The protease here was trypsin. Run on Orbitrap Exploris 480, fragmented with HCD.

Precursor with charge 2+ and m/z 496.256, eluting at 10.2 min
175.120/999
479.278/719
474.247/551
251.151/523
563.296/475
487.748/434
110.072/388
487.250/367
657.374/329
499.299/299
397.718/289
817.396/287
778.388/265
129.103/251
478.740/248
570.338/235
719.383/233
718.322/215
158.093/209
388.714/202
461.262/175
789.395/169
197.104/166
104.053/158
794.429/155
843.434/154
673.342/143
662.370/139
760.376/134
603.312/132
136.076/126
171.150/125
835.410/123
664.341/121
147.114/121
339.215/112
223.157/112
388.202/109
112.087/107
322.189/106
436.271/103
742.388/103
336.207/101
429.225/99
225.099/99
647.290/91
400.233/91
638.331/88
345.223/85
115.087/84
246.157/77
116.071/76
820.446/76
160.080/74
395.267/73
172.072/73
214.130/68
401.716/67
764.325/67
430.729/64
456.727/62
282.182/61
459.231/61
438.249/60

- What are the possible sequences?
  1) GRNTPFSGR, probability 90%

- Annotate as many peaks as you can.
  175.120 y1 | 563.296 y5 | 664.341 y6 | 778.388 y7 | 214.130 b2 | 429.225 b4 | 673.342 b6 | 760.376 b7 | 817.396 b8 | 158.093 y1-NH3 | 459.231 y8-NH3++ | 197.104 b2-NH3 | 487.250 parent-H2O++ | 487.748 parent-NH3++ | 112.087 R-NH3 immonium

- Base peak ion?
  The peak at m/z 175.120 is y1: the last residue (R), charge 1+.